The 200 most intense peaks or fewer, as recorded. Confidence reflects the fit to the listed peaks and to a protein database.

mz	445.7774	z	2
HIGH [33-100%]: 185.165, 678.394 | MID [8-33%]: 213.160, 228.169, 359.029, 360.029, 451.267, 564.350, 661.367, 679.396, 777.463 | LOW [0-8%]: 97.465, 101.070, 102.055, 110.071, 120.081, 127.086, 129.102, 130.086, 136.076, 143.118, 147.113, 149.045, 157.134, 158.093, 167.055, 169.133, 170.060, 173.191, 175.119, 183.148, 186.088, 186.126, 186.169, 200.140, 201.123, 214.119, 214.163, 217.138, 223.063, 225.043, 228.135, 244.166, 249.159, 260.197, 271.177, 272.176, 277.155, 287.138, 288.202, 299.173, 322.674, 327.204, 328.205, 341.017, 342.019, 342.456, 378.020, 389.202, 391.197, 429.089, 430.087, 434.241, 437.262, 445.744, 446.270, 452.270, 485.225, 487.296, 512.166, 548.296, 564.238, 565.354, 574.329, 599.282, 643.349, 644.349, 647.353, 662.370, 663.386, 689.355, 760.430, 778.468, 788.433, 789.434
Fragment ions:
136.08: imm(Y)
158.09: y1-NH3
175.12: y1
185.17: a2
186.13: int. VN-CO
186.17: a2 iso1
200.14: int. NL-CO
213.16: b2
214.12: int. VN
214.16: b2 iso1
228.14: int. NL
249.16: int. LY-CO
271.18: y2-NH3
277.16: int. LY
288.20: y2
327.20: b3
328.21: b3 iso1
391.20: int. NLY
434.24: y3-NH3
437.26: parent-NH3²⁺
451.27: y3
452.27: y3 iso1
564.35: y4
565.35: y4 iso1
661.37: y5-NH3
662.37: y5-NH3 iso1
678.39: y5
679.40: y5 iso1
760.43: y6-NH3
777.46: y6
778.47: y6 iso1
Plausible peptides:
1. LVNLYLR [0.99]
Modifications: none; Molecular formula: C42H71N11O10; Bonds covered: 6 of 6; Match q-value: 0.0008; Observed mass: 889.540 Da

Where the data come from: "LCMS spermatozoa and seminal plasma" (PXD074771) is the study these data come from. This sample is of Equus caballus origin. Ejaculates separated into seminal plasma and sperm pellet; proteins digested and analysed by Vanquish nanoLC with Orbitrap Exploris 240 in DDA mode; Sequest HT search against horse UniProt proteome, 1% FDR. Recorded for this sample: material: seminal plasma. Enzyme used for proteolysis: trypsin. Fragmentation was done with HCD.